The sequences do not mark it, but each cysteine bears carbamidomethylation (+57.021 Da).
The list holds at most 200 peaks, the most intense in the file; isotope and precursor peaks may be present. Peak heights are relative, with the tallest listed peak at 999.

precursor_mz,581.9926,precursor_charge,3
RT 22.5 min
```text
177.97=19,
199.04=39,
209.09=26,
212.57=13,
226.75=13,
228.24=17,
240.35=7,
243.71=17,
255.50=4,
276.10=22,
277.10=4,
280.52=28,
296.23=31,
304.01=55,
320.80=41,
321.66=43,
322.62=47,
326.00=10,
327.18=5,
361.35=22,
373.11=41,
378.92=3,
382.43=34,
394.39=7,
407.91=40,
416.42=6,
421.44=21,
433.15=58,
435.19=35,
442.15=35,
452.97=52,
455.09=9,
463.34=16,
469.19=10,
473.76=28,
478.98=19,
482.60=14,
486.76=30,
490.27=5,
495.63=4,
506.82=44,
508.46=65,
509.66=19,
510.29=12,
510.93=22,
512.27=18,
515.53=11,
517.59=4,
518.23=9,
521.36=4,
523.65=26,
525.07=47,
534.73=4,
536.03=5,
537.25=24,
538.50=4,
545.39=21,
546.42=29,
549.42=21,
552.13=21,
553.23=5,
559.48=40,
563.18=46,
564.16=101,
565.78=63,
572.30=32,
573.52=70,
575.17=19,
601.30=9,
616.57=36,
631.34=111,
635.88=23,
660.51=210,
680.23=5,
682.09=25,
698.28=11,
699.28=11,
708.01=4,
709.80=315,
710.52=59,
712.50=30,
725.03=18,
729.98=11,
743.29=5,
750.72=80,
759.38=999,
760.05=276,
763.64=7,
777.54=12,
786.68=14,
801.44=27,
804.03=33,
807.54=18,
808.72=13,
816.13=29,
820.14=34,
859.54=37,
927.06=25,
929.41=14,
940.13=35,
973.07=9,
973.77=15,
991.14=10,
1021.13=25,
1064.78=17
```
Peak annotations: {"545.39": "y4", "559.48": "y9^2", "709.80": "y12^2 +VSD", "759.38": "y13^2 +V", "816.13": "y14^2 +I", "660.51": "y5 or y11^2", "750.72": "y13-18^2 or y13-17^2"}
Top candidate: IIVVSDDVSRDELRK (0.98)
Mods: none | Molecular formula: C74H130N22O26 | Monoisotopic mass: 1742.9527 Da | Precursor mass error: +1.9 ppm | Share of listed intensity explained: 39% | Measured neutral mass: 1742.956 Da | Order not shown by the fragments: V4-D6, D7-D11, E12-K15

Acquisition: Sample origin: Trichococcus patagoniensis. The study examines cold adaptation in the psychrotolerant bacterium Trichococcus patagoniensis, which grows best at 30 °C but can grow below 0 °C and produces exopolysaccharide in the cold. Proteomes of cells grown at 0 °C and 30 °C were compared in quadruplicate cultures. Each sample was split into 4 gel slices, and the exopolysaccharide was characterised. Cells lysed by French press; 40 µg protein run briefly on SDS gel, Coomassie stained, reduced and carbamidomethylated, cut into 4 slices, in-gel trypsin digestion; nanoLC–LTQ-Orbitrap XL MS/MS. The sample: strain: DSM 18806T; material: cells; treatment: growth at 0 °C; extract: French press lysate, in-gel tryptic digest; fraction: gel slice c. Protease: trypsin. Frag. method: CID. Fragment m/z values are accurate only to about 0.5.